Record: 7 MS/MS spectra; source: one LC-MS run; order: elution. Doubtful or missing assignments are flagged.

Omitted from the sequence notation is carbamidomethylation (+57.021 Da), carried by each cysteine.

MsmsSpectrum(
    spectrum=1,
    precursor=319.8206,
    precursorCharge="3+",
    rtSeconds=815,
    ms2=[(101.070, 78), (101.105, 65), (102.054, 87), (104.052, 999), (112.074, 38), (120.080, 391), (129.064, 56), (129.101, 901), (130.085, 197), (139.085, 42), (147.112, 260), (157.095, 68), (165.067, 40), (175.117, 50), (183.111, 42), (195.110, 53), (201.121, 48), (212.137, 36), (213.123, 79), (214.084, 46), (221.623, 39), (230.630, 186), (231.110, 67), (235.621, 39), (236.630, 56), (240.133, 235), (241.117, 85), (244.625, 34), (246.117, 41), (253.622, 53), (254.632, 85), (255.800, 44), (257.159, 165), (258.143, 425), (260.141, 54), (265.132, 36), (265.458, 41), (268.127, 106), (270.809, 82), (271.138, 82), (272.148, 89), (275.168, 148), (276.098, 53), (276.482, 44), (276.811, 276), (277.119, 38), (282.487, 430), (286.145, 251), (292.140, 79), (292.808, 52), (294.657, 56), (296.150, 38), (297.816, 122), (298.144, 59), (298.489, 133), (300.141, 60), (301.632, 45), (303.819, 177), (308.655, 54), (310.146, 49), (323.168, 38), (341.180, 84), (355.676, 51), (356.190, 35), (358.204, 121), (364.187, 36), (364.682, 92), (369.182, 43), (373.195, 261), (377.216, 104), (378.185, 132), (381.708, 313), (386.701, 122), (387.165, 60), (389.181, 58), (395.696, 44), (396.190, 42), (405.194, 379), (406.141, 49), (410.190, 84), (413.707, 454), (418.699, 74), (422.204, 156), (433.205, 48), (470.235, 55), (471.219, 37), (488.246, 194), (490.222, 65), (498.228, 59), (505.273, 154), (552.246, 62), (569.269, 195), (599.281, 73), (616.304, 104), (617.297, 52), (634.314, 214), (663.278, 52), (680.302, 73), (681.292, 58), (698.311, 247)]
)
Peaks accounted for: {"101.070": "Imm-Q", "101.105": "Imm-K", "102.054": "Imm-E", "104.052": "Imm-M", "120.080": "Imm-F", "129.101": "y1-H2O", "130.085": "y1-NH3", "147.112": "y1", "257.159": "y2-H2O", "258.143": "y2-NH3", "260.141": "b2", "275.168": "y2", "298.489": "precursor-CH4SO+++", "358.204": "y3-CH4SO", "381.708": "y6-CH4SO++", "389.181": "b3", "405.194": "y6-NH3++", "413.707": "y6++", "422.204": "y3", "505.273": "y4-CH4SO", "552.246": "y4-NH3", "569.269": "y4", "634.314": "y5-CH4SO", "680.302": "y5-H2O", "681.292": "y5-NH3", "698.311": "y5"}
Putative peptide: MKEFM[+15.9949]QK
How sure: high, 99%
Source protein: Calretinin (CALB2, P22676)
Organism: Homo sapiens

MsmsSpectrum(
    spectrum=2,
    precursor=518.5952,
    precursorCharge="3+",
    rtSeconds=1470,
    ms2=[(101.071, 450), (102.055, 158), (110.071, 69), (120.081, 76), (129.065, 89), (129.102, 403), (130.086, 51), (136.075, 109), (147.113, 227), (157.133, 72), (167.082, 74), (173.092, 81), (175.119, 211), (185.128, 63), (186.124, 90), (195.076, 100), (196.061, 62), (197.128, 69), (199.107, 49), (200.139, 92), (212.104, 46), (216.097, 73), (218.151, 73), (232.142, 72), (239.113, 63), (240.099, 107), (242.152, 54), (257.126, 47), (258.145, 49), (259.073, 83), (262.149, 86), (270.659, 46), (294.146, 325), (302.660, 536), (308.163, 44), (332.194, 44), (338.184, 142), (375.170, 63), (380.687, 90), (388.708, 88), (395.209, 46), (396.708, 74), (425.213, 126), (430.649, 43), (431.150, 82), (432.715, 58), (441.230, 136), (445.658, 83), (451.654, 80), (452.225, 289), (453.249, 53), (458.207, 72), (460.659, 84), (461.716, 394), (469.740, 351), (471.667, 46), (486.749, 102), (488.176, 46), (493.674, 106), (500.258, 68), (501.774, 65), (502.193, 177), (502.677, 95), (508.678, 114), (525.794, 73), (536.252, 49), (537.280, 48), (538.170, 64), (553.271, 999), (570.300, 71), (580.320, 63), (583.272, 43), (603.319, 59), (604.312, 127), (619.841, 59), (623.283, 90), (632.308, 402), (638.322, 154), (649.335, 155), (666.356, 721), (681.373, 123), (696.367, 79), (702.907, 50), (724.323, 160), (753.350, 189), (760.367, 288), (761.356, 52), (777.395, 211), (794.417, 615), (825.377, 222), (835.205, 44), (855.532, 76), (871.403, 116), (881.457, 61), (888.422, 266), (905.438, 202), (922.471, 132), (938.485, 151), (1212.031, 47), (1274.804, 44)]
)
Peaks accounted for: {"101.071": "Imm-Q", "102.055": "Imm-E", "136.075": "Imm-Y", "175.119": "y1", "258.145": "b2", "338.184": "y2", "375.170": "internal-M[+15.9949]NI", "380.687": "b6++", "388.708": "y6-H2O++", "452.225": "y3", "502.193": "b4-NH3", "536.252": "y4-NH3", "553.271": "y4", "604.312": "a5", "632.308": "b5", "649.335": "y5-NH3", "666.356": "y5", "696.367": "b6-CH4SO", "760.367": "b6", "777.395": "y6-NH3", "794.417": "y6", "871.403": "b7-NH3", "888.422": "b7", "922.471": "y7"}
Putative peptide: KEM[+15.9949]NIQQLTNYR
How sure: high, 99%
Source protein: Calretinin (CALB2, P22676)
Organism: Homo sapiens

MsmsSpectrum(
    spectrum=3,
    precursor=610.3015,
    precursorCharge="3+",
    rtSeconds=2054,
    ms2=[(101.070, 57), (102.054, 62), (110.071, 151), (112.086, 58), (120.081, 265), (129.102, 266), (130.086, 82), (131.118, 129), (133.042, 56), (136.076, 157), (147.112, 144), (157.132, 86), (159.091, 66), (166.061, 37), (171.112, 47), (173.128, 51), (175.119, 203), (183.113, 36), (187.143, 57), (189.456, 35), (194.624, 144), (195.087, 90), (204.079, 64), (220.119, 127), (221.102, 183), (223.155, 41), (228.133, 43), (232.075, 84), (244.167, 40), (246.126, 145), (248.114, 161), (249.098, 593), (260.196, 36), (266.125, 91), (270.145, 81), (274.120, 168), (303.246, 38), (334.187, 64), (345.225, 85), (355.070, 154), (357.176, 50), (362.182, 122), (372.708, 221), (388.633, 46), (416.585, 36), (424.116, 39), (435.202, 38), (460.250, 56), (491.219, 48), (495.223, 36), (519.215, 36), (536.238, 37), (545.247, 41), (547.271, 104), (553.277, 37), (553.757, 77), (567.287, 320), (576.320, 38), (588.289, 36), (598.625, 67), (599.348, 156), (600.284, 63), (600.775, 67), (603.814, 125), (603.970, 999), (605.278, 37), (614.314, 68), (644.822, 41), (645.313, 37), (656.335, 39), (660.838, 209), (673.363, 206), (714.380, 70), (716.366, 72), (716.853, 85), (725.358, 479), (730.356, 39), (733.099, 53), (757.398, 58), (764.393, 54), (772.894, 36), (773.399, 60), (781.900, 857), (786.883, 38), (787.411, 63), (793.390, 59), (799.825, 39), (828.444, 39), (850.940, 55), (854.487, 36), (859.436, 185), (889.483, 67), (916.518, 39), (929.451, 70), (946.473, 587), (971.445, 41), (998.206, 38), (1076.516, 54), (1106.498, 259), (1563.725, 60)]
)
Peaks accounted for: {"101.070": "a1", "102.054": "Imm-E", "110.071": "Imm-H", "112.086": "Imm-R-NH3", "120.081": "Imm-F", "175.119": "y1", "194.624": "y3++", "228.133": "internal-NL", "248.114": "b2-H2O", "249.098": "b2-NH3", "266.125": "b2", "357.176": "internal-IEN", "362.182": "b3-NH3", "372.708": "y6++", "491.219": "b4-NH3", "547.271": "y9++", "567.287": "y14+++", "603.814": "y10++", "603.970": "precursor-H2O+++", "660.838": "y11++", "725.358": "y12++", "772.894": "y13-H2O++", "773.399": "y13-H2O++ isotope", "781.900": "y13++", "859.436": "y7", "929.451": "y8-NH3", "946.473": "y8", "1076.516": "y9-NH3"}
Putative peptide: QHIENLFSDLQDGRR selected as M+1
How sure: medium, 65%
Alternative assignments: Q[+0.9840]HIENLFSDLQDGRR (very low, 20%)
Source protein: Dystrophin (DMD, P11532)
Organism: Homo sapiens

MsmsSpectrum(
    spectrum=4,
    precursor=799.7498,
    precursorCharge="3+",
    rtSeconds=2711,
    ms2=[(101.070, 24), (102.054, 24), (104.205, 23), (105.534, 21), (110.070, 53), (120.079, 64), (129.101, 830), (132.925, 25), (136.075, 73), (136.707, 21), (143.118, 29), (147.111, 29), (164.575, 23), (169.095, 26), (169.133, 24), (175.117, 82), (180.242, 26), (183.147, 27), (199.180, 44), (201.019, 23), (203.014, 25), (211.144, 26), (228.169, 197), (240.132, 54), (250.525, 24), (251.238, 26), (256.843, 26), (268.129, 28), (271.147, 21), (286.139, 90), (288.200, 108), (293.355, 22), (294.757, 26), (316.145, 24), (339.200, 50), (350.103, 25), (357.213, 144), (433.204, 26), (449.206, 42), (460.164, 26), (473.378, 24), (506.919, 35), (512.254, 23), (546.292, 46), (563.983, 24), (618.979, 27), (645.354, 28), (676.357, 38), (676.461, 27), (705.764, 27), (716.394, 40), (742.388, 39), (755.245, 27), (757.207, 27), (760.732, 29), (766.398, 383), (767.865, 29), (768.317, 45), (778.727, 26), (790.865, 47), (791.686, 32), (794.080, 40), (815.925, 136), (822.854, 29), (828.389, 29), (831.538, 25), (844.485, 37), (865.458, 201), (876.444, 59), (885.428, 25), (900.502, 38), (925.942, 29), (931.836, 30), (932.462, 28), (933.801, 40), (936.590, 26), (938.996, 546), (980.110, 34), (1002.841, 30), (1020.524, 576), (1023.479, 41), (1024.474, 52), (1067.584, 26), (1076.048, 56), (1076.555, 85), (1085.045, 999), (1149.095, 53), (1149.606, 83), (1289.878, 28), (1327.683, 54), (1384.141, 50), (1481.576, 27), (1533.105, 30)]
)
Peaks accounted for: {"101.070": "Imm-Q", "102.054": "Imm-E", "120.079": "Imm-F", "136.075": "Imm-Y", "175.117": "y1", "211.144": "b2-NH3", "228.169": "b2", "288.200": "y2", "339.200": "b3-H2O", "357.213": "b3", "546.292": "y4", "645.354": "y5", "716.394": "y6", "742.388": "y13++", "766.398": "b6", "815.925": "y14++", "865.458": "y15++", "876.444": "b15++", "938.996": "y16++", "1020.524": "y17++", "1076.048": "y18-H2O++", "1076.555": "y18-NH3++", "1085.045": "y18++", "1149.095": "y19++", "1149.606": "b9-NH3", "1327.683": "y12"}
Putative peptide: VKEYFVFRPGSIEQAVEEIR selected as M+1
How sure: fairly high, 90%
Source protein: Tumor protein p63-regulated gene 1-like protein (TPRG1L, Q5T0D9)
Organism: Homo sapiens

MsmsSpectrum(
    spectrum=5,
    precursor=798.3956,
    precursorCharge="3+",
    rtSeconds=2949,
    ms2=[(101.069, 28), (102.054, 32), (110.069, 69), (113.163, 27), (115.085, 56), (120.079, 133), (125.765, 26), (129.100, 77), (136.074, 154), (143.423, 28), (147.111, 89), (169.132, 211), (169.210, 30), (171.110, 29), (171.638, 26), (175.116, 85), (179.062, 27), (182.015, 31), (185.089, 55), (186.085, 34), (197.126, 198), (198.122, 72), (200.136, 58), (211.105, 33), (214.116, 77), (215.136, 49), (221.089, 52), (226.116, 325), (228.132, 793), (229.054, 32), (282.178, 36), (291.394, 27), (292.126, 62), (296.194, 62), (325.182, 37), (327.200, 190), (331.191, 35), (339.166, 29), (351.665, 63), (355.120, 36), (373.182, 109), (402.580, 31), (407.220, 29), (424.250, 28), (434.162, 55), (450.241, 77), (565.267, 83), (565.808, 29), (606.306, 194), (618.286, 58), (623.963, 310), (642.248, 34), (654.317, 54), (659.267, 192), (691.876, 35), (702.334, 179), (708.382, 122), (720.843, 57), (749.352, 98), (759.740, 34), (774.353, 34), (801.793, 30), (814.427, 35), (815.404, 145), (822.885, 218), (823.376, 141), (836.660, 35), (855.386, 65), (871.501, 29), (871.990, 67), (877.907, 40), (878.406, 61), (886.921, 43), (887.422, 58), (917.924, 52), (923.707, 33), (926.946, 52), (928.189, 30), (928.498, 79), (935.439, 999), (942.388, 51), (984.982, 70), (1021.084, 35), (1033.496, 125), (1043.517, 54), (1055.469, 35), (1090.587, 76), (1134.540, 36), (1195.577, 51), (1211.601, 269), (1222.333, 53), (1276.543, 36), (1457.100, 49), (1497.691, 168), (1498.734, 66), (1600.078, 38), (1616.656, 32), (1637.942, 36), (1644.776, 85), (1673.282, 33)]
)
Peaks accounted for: {"101.069": "Imm-Q", "110.069": "Imm-H", "120.079": "Imm-F", "169.132": "internal-VP-CO", "175.116": "y1", "197.126": "internal-VP", "198.122": "internal-PQ-CO", "200.136": "a2", "211.105": "b2-NH3", "214.116": "internal-NV", "226.116": "internal-PQ", "228.132": "b2", "296.194": "internal-VPV", "325.182": "internal-VPQ", "327.200": "b3", "351.665": "y5++", "373.182": "internal-PQF", "407.220": "b4-NH3", "424.250": "b4", "450.241": "y3", "565.267": "y4", "606.306": "y10++", "702.334": "y5", "720.843": "y13++", "749.352": "y14++", "815.404": "y6", "822.885": "y15++", "877.907": "y16-H2O++", "878.406": "y16-NH3++", "886.921": "y16++", "887.422": "y16++ isotope", "928.498": "y7", "935.439": "y17++", "984.982": "y18++", "1033.496": "y19++", "1043.517": "y8", "1211.601": "y10", "1497.691": "y14", "1644.776": "y15"}
Putative peptide: INVPVPQFGGGDPADIIHDFQR selected as M+1
How sure: fairly high, 90%
Source protein: Integral membrane protein 2C (ITM2C, Q9NQX7)
Organism: Homo sapiens

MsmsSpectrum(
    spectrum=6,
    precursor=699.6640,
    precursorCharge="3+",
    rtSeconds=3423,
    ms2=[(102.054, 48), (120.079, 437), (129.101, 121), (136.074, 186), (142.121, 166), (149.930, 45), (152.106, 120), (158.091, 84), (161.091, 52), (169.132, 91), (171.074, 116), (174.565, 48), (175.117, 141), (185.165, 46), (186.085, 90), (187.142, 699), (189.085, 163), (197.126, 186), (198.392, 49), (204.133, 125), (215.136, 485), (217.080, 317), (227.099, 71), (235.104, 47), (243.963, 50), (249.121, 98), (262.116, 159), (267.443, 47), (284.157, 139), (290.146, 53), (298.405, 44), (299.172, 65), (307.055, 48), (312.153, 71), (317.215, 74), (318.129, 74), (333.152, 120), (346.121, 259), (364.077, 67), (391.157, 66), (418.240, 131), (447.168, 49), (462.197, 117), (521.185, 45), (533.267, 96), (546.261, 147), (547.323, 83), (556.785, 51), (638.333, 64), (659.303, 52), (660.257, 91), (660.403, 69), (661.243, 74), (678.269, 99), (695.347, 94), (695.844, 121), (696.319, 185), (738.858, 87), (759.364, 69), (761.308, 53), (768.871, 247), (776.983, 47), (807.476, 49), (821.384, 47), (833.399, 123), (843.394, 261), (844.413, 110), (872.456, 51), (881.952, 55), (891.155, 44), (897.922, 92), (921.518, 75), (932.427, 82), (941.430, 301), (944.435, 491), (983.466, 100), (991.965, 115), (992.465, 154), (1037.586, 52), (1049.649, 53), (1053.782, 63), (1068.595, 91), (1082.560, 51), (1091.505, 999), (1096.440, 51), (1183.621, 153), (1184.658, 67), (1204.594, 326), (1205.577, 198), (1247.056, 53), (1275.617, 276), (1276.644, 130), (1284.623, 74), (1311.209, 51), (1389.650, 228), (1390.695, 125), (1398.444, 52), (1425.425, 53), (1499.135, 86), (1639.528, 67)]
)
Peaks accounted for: {"102.054": "Imm-E", "120.079": "Imm-F", "136.074": "Imm-Y", "158.091": "y1-NH3", "161.091": "internal-TS-CO", "171.074": "internal-TS-H2O", "175.117": "y1", "186.085": "internal-NA", "187.142": "a2", "189.085": "internal-TS", "197.126": "b2-H2O", "215.136": "b2", "217.080": "internal-SE", "249.121": "internal-FT", "262.116": "internal-FN", "284.157": "b3-H2O", "290.146": "y2", "299.172": "internal-NAI", "318.129": "internal-TSE", "333.152": "internal-FNA", "346.121": "internal-SEE", "391.157": "internal-EFN", "418.240": "y3", "447.168": "internal-TSEE", "462.197": "internal-EFNA", "533.267": "y4", "546.261": "y8++", "638.333": "y10++", "695.347": "y11++", "695.844": "y11++ isotope", "696.319": "y5", "768.871": "y12++", "821.384": "b7", "833.399": "y13++", "843.394": "y6", "897.922": "y14++", "932.427": "y15-H2O++", "941.430": "y15++", "944.435": "y7", "983.466": "y16-NH3++", "991.965": "y16++", "992.465": "y16++ isotope", "1091.505": "y8", "1204.594": "y9", "1275.617": "y10"}
Putative peptide: LTSEEFNAIFTFYDKDR selected as M+1
How sure: fairly high, 90%
Source protein: Calretinin (CALB2, P22676)
Organism: Homo sapiens

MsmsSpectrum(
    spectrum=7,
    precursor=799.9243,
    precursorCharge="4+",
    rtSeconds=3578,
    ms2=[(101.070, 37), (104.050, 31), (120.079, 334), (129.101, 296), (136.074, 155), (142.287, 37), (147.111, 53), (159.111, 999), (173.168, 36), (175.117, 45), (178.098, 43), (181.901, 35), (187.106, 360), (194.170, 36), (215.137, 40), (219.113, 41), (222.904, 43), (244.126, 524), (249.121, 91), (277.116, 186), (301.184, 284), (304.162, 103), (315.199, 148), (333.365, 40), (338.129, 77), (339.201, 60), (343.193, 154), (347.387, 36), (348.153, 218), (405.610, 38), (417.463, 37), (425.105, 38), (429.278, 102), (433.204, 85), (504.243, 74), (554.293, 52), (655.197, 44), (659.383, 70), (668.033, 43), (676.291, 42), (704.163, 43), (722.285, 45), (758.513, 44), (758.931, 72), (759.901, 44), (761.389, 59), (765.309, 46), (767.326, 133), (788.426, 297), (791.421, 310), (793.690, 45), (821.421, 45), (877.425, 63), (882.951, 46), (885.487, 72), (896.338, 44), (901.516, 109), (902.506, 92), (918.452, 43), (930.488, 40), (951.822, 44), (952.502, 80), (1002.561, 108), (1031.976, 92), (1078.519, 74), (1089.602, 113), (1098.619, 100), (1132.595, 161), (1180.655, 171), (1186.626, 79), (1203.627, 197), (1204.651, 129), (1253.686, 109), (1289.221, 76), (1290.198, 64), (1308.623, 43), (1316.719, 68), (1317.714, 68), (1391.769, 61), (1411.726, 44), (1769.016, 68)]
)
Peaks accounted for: {"101.070": "Imm-Q", "104.050": "Imm-M", "120.079": "Imm-F", "129.101": "y1-H2O", "136.074": "Imm-Y", "147.111": "y1", "159.111": "a2", "187.106": "b2", "215.137": "internal-TI", "219.113": "internal-AF", "244.126": "b3", "249.121": "internal-FE-CO", "277.116": "internal-FE", "301.184": "y3", "304.162": "internal-GVF", "315.199": "a4", "339.201": "internal-PIQ", "343.193": "b4", "348.153": "internal-FEA", "429.278": "y4", "433.204": "internal-GVFE", "659.383": "y6", "788.426": "y7", "901.516": "y8", "951.822": "y25+++", "1002.561": "y9", "1089.602": "y10", "1098.619": "y20++", "1186.626": "y11-NH3", "1203.627": "y11", "1204.651": "b22++", "1253.686": "y22++", "1289.221": "y23++", "1316.719": "y12", "1317.714": "y12 isotope"}
Putative peptide: SVGVFEAFYNSVKPIQIINSTIEMVKPGK selected as M+1
How sure: low, 45%
Alternative assignments: SVGVFEAFYN[+0.9840]SVKPIQIINSTIEMVKPGK (very low, 30%); SVGVFEAFYNSVKPIQ[+0.9840]IINSTIEMVKPGK (very low, 15%)
Source protein: Vacuolar protein sorting-associated protein 26C (VPS26C, O14972)
Organism: Homo sapiens

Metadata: Source organism: Homo sapiens. Cleaved with trypsin. Fragmentation = HCD.